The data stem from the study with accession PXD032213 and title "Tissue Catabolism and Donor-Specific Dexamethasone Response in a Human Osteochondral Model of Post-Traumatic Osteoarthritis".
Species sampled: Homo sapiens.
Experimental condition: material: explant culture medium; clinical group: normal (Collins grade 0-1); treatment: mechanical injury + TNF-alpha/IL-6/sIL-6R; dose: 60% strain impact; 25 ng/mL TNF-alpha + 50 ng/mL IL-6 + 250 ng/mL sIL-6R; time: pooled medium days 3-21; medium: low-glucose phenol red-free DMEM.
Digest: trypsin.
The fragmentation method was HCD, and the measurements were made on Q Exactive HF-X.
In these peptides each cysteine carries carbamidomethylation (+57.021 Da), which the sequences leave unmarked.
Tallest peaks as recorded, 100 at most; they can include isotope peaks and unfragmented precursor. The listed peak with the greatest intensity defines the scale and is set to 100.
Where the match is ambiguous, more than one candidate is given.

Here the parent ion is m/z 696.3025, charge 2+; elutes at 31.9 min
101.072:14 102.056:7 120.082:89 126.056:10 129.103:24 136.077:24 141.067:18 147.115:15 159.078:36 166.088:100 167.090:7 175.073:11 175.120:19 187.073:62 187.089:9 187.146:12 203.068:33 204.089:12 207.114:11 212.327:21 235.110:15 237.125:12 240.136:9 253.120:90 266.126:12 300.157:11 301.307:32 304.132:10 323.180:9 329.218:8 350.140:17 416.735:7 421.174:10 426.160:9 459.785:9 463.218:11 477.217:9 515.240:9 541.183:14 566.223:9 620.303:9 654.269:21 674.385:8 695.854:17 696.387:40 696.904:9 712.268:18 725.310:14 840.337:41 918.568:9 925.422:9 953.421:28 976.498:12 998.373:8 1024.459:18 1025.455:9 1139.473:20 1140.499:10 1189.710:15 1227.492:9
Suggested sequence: GELDCHQLADSF
Match probability: 99%
Not ruled out: none
Modified residues: only the fixed ones
Molecular formula: C58H86N16O22S
Calculated monoisotopic mass: 1390.5823 Da
Precursor mass error: +5.8 ppm
Share of listed intensity explained: 56%
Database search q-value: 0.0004
Source protein: Insulin-like growth factor-binding protein 4 (IGFBP4, P22692)
Organism: Homo sapiens
Neutral mass: 1390.590 Da
Order not shown by the fragments: G1-E2, D4-Q7
Peak annotations:
- 166.088: y1+
- 253.120: y2+
- 187.073: b2+
- 300.157: b3+
- 840.337: b7+
- 953.421: b8+
- 477.217: b8++
- 1024.459: b9+
- 235.110: y2-H2O+
- 350.140: y3-H2O+
- 421.174: y4-H2O+
- 159.078: a2+
- 925.422: a8+
- 175.073: int. DS-CO
- 203.068: int. DS
- 266.126: int. HQ
- 426.160: int. CHQ
- 541.183: int. DCHQ
- 101.072: immonium Q
- 102.056: immonium E
- 120.082: immonium F
- 167.090: y1+ iso1
- 1025.455: b9+ iso1